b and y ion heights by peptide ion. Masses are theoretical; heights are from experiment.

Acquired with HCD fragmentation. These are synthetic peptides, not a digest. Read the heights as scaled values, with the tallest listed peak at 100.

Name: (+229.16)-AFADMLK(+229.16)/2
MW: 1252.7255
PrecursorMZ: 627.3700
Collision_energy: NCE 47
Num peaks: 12
301.207 88 b1
376.276 58 y1
448.276 38 b2
489.360 20 y2
519.313 15 b3
620.400 22 y3
634.340 100 b4
735.427 6 y4
765.380 12 b5
806.464 3 y5
878.464 2 b6
953.533 4 y6

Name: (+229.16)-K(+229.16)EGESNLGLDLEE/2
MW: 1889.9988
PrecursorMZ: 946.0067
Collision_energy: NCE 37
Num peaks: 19
148.060 5 y1
277.103 5 y2
390.187 2 y3
552.308 100 b6(2+)
587.428 13 b1
608.851 36 b7(2+)
637.361 77 b8(2+)
693.903 13 b9(2+)
716.471 7 b2
751.417 95 b10(2+)
773.492 2 b3
807.959 4 b11(2+)
872.480 2 b12(2+)
902.535 7 b4
989.567 3 b5
1103.610 15 b6
1216.694 4 b7
1273.715 6 b8
1501.826 3 b10

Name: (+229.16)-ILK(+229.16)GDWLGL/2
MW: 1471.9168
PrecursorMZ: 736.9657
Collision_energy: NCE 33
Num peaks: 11
343.254 9 b1
435.812 1 b4(2+)
456.338 3 b2
488.287 1 y4
493.326 100 b5(2+)
586.366 30 b6(2+)
642.908 45 b7(2+)
671.418 18 b8(2+)
985.645 2 b5
1017.593 2 y7
1130.677 5 y8

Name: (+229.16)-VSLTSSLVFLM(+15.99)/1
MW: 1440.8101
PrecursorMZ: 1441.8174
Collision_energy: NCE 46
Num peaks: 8
166.053 7 y1
329.239 85 b1
416.271 100 b2
529.355 48 b3
630.402 50 b4
717.434 36 b5
804.466 25 b6
917.551 8 b7

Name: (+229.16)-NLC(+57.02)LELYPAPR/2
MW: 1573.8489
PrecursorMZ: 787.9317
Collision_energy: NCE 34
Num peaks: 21
175.119 20 y1
272.172 35 y2
343.209 7 y3
344.213 98 b1
423.229 36 y7(2+)
440.262 67 y4
457.297 48 b2
603.325 27 y5
617.328 46 b3
716.409 68 y6
730.412 28 b4
845.452 21 y7
859.455 100 b5
958.536 19 y8
972.539 78 b6
1118.566 38 y9
1135.602 54 b7
1231.650 26 y10
1232.655 29 b8
1303.692 12 b9
1400.745 5 b10

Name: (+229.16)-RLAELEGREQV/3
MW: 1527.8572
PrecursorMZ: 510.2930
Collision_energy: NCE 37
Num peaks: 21
118.086 21 y1
193.639 40 b1(2+)
246.145 4 y2
250.181 5 b2(2+)
285.700 17 b3(2+)
350.221 100 b4(2+)
386.271 4 b1
406.763 32 b5(2+)
471.285 97 b6(2+)
499.795 40 b7(2+)
531.289 4 y4
577.846 5 b8(2+)
588.310 96 y5
642.367 35 b9(2+)
699.435 10 b4
717.353 95 y6
830.437 57 y7
959.479 12 y8
998.583 5 b7
1030.516 12 y9
1143.600 6 y10

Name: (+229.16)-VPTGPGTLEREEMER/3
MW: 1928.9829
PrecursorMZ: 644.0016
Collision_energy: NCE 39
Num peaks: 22
175.119 74 y1
304.162 5 y2
329.239 85 b1
425.198 11 y6(2+)
426.291 2 b2
435.202 16 y3
489.719 1 y7(2+)
527.339 7 b3
564.245 10 y4
584.361 29 b4
619.359 3 b10(2+)
673.822 4 y11(2+)
683.880 2 b11(2+)
693.287 11 y5
702.333 11 y12(2+)
738.435 5 b6
748.401 11 b12(2+)
752.857 9 y13(2+)
801.383 100 y14(2+)
813.922 3 b13(2+)
839.482 5 b7
878.443 9 b14(2+)

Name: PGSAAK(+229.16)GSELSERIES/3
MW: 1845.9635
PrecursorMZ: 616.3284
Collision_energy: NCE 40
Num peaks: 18
106.050 7 y1
155.081 85 b2
242.114 68 b3
313.151 25 b4
371.226 10 b6(2+)
384.188 8 b5
504.278 19 y4
633.320 12 y5
720.352 39 y6
732.399 45 y11(2+)
767.917 47 y12(2+)
803.436 40 y13(2+)
833.436 43 y7
846.952 64 y14(2+)
875.463 100 y15(2+)
962.479 14 y8
1049.511 15 y9
1106.532 37 y10

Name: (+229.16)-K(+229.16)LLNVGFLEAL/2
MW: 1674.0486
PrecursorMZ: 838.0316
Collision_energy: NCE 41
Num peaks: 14
132.102 7 y1
203.139 4 y2
513.857 22 b5(2+)
542.368 100 b6(2+)
587.428 13 b1
615.902 26 b7(2+)
672.444 3 b8(2+)
700.512 6 b2
736.966 2 b9(2+)
813.596 5 b3
927.639 12 b4
1026.708 3 b5
1083.729 8 b6
1230.797 2 b7

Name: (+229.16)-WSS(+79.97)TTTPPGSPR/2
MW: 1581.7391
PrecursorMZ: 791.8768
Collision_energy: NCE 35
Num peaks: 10
175.119 43 y1
272.172 33 y2
359.204 9 y3
416.250 56 b1
503.282 29 b2
513.278 13 y5
610.331 100 y6
711.378 16 y7
812.426 10 y8
913.474 19 y9

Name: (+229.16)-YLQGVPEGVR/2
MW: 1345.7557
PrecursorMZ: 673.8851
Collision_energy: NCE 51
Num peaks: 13
175.119 89 y1
274.187 5 y2
331.209 38 y3
393.234 100 b1
460.251 3 y4
506.318 52 b2
557.304 16 y5
634.376 47 b3
656.373 2 y6
691.398 39 b4
713.394 3 y7
790.466 4 b5
841.453 2 y8

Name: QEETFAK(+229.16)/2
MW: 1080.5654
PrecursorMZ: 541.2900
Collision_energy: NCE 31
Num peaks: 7
258.108 21 b2
376.276 46 y1
387.151 5 b3
447.313 100 y2
594.381 65 y3
695.429 42 y4
824.472 41 y5

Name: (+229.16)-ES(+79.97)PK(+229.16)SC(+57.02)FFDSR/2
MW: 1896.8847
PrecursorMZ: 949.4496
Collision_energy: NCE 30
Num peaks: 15
175.119 7 y1
262.151 100 y2
359.213 13 b1
377.178 3 y3
524.246 3 y4
526.211 9 b2
671.315 2 y5
686.848 32 y9(2+)
761.364 3 b8(2+)
818.878 2 b9(2+)
862.394 2 b10(2+)
918.377 5 y7
980.522 2 b4
1372.688 26 y9
1636.748 6 b9